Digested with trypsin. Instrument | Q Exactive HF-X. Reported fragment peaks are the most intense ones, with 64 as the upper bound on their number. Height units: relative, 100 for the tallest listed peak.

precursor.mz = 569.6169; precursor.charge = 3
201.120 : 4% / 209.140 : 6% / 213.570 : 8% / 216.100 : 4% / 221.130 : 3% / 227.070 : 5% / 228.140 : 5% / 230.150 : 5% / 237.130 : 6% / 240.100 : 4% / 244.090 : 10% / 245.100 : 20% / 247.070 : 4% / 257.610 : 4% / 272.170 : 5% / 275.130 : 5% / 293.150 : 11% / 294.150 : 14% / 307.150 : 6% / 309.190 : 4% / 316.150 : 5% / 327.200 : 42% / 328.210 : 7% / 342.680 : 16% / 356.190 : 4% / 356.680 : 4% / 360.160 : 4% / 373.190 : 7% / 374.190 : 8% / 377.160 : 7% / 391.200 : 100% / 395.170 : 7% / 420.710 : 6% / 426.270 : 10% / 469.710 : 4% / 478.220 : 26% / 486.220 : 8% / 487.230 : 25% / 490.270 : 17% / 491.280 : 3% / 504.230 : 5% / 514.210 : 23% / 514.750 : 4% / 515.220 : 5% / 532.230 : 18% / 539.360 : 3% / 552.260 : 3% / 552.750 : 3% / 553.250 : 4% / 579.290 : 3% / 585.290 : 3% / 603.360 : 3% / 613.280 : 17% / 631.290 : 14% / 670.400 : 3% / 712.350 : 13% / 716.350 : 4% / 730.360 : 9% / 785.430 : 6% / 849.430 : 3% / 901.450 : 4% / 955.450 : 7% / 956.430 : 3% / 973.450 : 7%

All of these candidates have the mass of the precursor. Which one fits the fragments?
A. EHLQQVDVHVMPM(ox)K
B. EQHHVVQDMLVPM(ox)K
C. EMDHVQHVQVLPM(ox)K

EQHHVVQDMLVPM(ox)K (B).

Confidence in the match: high, 95%
Ions assigned:
y2: 294.150
y3: 391.200
y4: 490.270
y5: 603.360
y7: 849.430
b3: 395.170
b4: 532.230
b5: 631.290
b5^2: 316.150
b6: 730.360
b8: 973.450
b8^2: 487.230
b9^2: 552.750
y2-64: 230.150
y3-18: 373.190
y4-64: 426.270
y5-64: 539.360
y6-64: 670.400
y7-64: 785.430
b2-18: 240.100
b3-18: 377.160
b4-18: 514.210
b4-18^2: 257.610
b5-18: 613.280
b5-18^2: 307.150
b6-18: 712.350
b6-18^2: 356.680
b7-18^2: 420.710
b8-18: 955.450
b8-17: 956.430
b8-18^2: 478.220
a4: 504.230
int DML: 360.160
b9^2 M+1: 553.250